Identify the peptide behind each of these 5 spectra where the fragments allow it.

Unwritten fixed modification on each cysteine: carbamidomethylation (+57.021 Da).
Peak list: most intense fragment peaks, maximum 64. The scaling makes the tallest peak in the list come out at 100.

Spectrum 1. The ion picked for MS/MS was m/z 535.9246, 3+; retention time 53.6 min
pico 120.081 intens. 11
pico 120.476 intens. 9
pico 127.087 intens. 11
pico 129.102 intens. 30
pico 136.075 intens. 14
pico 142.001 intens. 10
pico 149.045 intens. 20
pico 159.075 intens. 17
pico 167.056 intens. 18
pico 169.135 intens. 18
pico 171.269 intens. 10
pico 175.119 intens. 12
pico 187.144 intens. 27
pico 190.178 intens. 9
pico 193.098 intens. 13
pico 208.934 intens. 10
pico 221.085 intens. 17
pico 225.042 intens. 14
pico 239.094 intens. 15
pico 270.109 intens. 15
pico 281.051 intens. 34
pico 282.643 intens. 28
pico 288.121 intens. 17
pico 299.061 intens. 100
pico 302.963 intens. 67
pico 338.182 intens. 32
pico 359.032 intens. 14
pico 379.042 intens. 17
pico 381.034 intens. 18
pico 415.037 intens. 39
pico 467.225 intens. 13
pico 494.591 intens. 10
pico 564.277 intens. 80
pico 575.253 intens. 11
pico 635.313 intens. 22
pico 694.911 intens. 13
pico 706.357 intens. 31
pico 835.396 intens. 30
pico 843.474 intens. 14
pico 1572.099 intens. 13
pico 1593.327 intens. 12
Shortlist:
1) ASEVMGPVEAAPEYR	99%
Chemical formula: C69H108N18O24S
Theoretical neutral mass: 1604.7505 Da
Residues whose order the peaks leave open: A1-S2, V4-G6, P7-V8
Peak assignments: y1+ at 175.12; y2+ at 338.18; y3+ at 467.23; y4+ at 564.28; y4++ at 282.64; y5+ at 635.31; y6+ at 706.36; y7+ at 835.40; b2+ at 159.08; b3+ at 288.12; b6+ at 575.25; b3-H2O+ at 270.11; immonium Y at 136.08

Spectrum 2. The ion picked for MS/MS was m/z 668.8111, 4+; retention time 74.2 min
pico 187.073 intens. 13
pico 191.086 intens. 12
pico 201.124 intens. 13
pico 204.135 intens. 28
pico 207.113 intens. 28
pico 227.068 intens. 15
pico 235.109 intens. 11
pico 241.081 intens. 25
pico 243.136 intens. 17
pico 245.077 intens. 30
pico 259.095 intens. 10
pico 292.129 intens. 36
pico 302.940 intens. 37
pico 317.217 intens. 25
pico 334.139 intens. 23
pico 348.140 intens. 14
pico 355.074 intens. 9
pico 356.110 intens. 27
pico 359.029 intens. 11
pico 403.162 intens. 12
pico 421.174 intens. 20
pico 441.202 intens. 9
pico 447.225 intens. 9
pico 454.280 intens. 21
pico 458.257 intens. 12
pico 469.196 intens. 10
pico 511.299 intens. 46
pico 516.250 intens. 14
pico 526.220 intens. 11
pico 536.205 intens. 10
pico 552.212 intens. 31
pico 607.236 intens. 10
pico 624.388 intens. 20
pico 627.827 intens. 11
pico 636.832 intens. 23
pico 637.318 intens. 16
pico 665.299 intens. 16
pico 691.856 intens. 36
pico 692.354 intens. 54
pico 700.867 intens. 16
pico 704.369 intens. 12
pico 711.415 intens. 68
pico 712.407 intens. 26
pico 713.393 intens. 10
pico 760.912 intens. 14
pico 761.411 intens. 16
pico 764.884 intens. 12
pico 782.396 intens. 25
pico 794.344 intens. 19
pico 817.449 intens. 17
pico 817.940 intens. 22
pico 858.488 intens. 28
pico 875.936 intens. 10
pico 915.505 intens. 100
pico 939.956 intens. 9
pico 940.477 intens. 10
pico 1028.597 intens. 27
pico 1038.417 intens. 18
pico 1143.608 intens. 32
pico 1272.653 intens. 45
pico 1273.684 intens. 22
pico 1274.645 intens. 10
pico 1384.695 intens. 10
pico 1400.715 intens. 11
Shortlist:
1) MSFGEIEEDAYQEDLGFSLGHLGK	99%
Chemical formula: C118H174N28O41S
Theoretical neutral mass: 2671.2112 Da
Residues whose order the peaks leave open: M1-E5, E8-D9, G23-K24
Peak assignments: y2+ at 204.14; y3+ at 317.22; y4+ at 454.28; y5+ at 511.30; y6+ at 624.39; y7+ at 711.42; y8+ at 858.49; y9+ at 915.51; y9++ at 458.26; y10+ at 1028.60; y11+ at 1143.61; y12+ at 1272.65; y12++ at 636.83; y13+ at 1400.72; y13++ at 700.87; y14++ at 782.40; y17++ at 939.96; b5+ at 552.21; b6+ at 665.30; b7+ at 794.34; b9+ at 1038.42; y12-H2O++ at 627.83; y13-H2O++ at 691.86; y13-NH3++ at 692.35; b3-H2O+ at 348.14; a2+ at 191.09; internal-GE at 187.07; internal-SL at 201.12; internal-SF-CO at 207.11; internal-ED-H2O at 227.07; internal-SF at 235.11; internal-EE-H2O at 241.08; internal-EI at 243.14; internal-ED at 245.08; internal-EE at 259.10; internal-YQ at 292.13; internal-FGE at 334.14; internal-YQE-H2O at 403.16; internal-YQE at 421.17; internal-FGEI at 447.23

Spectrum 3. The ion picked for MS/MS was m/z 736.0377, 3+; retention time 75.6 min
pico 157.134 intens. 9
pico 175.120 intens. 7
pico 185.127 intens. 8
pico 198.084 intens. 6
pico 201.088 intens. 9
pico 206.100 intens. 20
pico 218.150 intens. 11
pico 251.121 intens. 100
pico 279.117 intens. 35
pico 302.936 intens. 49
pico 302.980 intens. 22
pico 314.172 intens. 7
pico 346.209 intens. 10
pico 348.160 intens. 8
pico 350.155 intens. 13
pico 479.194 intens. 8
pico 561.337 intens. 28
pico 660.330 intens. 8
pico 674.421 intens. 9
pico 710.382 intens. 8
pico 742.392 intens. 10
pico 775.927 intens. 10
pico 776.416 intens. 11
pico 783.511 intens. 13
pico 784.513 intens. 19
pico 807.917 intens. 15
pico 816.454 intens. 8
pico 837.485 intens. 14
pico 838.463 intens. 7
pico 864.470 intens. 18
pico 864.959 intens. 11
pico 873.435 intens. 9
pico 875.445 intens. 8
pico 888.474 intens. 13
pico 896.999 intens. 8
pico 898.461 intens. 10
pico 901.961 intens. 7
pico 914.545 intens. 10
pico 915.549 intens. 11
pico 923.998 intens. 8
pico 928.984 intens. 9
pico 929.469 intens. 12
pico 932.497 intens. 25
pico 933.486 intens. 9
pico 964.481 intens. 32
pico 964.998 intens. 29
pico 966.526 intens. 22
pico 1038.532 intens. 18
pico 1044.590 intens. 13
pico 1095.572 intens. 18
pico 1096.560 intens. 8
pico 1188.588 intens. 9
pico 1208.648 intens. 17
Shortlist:
1) MFAEIMM[Oxidation]KIEEYISKQAK	80%
2) MFAEIM[Oxidation]MKIEEYISKQAK	15%
The peaks do not settle the modification site.
Peak assignments under the best match: y2+ at 218.15; y3+ at 346.21; y5+ at 561.34; y6+ at 674.42; y7+ at 837.49; y8+ at 966.53; y9+ at 1095.57; y10+ at 1208.65; y12++ at 742.39; y13++ at 807.92; y15++ at 928.98; b2+ at 279.12; b3+ at 350.16; b4+ at 479.19; a2+ at 251.12; internal-AE at 201.09; internal-AEI at 314.17

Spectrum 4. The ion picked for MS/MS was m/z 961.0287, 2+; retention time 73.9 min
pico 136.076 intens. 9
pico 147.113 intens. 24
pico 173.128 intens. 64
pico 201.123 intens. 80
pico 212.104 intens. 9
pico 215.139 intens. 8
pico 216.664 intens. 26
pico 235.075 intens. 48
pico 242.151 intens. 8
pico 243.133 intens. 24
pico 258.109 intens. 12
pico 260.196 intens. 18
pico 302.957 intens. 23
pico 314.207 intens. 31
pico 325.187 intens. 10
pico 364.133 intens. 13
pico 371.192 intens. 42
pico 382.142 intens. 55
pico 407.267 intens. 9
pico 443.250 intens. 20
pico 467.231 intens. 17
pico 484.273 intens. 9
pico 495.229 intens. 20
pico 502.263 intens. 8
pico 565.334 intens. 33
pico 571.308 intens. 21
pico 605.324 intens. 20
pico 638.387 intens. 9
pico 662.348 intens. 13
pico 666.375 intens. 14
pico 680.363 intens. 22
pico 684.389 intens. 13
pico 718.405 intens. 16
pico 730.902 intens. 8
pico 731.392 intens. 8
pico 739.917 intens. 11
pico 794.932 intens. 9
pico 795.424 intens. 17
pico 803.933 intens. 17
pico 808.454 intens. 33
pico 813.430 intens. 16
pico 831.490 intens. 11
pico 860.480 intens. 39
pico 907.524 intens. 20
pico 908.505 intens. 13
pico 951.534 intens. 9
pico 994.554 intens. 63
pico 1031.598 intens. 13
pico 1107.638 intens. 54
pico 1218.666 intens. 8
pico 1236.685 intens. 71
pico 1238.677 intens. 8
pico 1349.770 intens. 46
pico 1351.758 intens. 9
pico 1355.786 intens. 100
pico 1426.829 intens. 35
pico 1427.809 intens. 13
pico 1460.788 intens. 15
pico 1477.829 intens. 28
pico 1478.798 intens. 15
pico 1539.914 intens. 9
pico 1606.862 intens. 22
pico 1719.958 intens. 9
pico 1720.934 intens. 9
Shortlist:
1) M[Oxidation]SFIAPNLSIIIGASTAAK	99%
Chemical formula: C86H145N21O26S
Theoretical neutral mass: 1920.0390 Da
Residues whose order the peaks leave open: M1-S2, P6-L8, S9-I10, G13-A18
Peak assignments: y1+ at 147.11; y7+ at 605.32; y8+ at 718.41; y9+ at 831.49; y11+ at 1031.60; y14+ at 1355.79; y15+ at 1426.83; y16+ at 1539.91; b2+ at 235.08; b3+ at 382.14; b4+ at 495.23; y2-NH3+ at 201.12; b3-H2O+ at 364.13; b5-CH4SO+ at 502.26; a4+ at 467.23; internal-IGA at 242.15; internal-LSI at 314.21; internal-PNL at 325.19; internal-PNLSII at 638.39

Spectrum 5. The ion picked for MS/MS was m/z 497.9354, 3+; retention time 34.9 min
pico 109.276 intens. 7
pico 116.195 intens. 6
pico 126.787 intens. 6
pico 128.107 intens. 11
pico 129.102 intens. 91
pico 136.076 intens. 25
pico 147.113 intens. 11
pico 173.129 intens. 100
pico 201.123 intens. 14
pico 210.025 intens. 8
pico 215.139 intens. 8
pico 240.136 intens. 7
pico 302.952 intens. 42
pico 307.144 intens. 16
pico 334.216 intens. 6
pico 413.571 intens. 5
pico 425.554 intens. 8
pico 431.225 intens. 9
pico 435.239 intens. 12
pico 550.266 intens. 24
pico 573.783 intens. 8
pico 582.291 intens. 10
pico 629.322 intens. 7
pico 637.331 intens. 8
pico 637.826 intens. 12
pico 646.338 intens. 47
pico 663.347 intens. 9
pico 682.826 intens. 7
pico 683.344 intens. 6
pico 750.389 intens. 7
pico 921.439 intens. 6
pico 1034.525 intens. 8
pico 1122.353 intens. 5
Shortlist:
1) TVKELGNSLDKCK	90%
Chemical formula: C62H110N18O22S
Theoretical neutral mass: 1490.7763 Da
Residues whose order the peaks leave open: T1-V2, G6-N7
Peak assignments: y1+ at 147.11; y2+ at 307.14; y3+ at 435.24; y4+ at 550.27; y5+ at 663.35; y6+ at 750.39; y8+ at 921.44; y9+ at 1034.53; y10++ at 582.29; y11++ at 646.34; y11+++ at 431.23; b2+ at 201.12; y1-H2O+ at 129.10; y10-NH3++ at 573.78; y11-H2O++ at 637.33; y11-NH3++ at 637.83; a2+ at 173.13

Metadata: Sampled organism(s): Homo sapiens. Affinity purification–mass spectrometry to identify interaction partners of the histone acetyltransferase KAT6A. FLAG-HA-tagged wild-type KAT6A, a winged helix WH1 KQ-AA DNA-binding mutant and a FLAG-HA-GFP control were stably expressed in HEK293 cells and immunoprecipitated, in biological triplicates. Enzymatic digestion was performed using trypsin. Note that the data were acquired on Q Exactive HF with HCD fragmentation.